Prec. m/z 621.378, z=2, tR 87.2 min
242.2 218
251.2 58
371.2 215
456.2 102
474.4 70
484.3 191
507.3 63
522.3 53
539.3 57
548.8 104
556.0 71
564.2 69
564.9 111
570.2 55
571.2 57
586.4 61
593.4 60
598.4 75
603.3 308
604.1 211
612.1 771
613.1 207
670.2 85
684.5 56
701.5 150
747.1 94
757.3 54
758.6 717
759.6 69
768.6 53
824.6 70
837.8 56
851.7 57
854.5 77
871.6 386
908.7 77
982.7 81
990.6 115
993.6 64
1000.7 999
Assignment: LQEIGGGLTIIK, very high, 99%
Calculated mass: 1240.7391 Da
Share of listed intensity explained: 66%
Cleavages seen: 7 of 11
Order not fixed by the main ion series: G7-L8, T9-K12
What each peak is: b2 = 242.2, b3 = 371.2, y4 = 474.4, b4 = 484.3, y11²⁺ = 564.9, b6 = 598.4, p-H2O²⁺ = 612.1, y7-NH3 = 684.5, y7 = 701.5, y8 = 758.6, y8 13C = 759.6, b8 = 768.6, y9-NH3 = 854.5, y9 = 871.6, b10 or y10-H2O = 982.7, y10 = 1000.7

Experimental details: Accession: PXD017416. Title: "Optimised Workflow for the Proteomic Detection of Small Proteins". The origin of the sample is Bacillus subtilis subsp. subtilis str. 168. Sample conditions: strain: 168 trp+; material: cells; extract: trypsin digest; method: LTQ Orbitrap Elite, CID. Protein digestion was performed with trypsin. Which fragmentation method? CID. Expect fragment mass errors of up to 0.5 m/z.